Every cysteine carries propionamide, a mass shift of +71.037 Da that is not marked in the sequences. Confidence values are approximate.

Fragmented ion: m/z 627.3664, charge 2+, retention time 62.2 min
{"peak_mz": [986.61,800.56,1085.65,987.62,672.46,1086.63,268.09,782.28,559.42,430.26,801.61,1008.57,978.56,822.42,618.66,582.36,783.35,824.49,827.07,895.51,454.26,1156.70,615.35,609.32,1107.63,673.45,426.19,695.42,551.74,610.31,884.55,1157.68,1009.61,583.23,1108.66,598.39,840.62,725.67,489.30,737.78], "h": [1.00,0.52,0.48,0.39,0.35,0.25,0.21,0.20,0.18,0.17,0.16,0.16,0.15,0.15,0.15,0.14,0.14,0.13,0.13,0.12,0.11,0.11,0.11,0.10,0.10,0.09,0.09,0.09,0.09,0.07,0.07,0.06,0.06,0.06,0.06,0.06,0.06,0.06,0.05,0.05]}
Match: PAVWQLEALVK
Posterior probability: 99%
Mods: none; Calculated mass: 1252.7180 Da; Bond coverage: 10 of 10; Order not shown by the fragments: none
Explained peaks: 268.09 is b3; 426.19 is a4; 430.26 is y4; 454.26 is b4; 559.42 is y5; 582.36 is b5; 583.23 is b5 isotope; 618.66 is prec-H2O++; 672.46 is y6; 673.45 is y6 isotope; 695.42 is b6; 800.56 is y7; 801.61 is y7 isotope; 824.49 is b7; 895.51 is b8; 986.61 is y8; 987.62 is y8 isotope; 1008.57 is b9; 1009.61 is b9 isotope; 1085.65 is y9; 1086.63 is y9 isotope; 1107.63 is b10; 1108.66 is b10 isotope; 1156.70 is y10; 1157.68 is y10 isotope

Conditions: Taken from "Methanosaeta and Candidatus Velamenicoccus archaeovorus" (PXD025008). Sample conditions: run type: fraction series; organism: Methanosaeta and Candidatus Velamenicoccus archaeovorus (enrichment culture); material: cells; medium: methanogenic medium with limonene as carbon source; extract: 10 000 S pellet (10kS cells); fraction: gel slice 04. Proteolysis: trypsin. Acquisition details: instrument LTQ Orbitrap Velos, fragmentation CID. The fragment scans are low resolution (about ±0.5 m/z).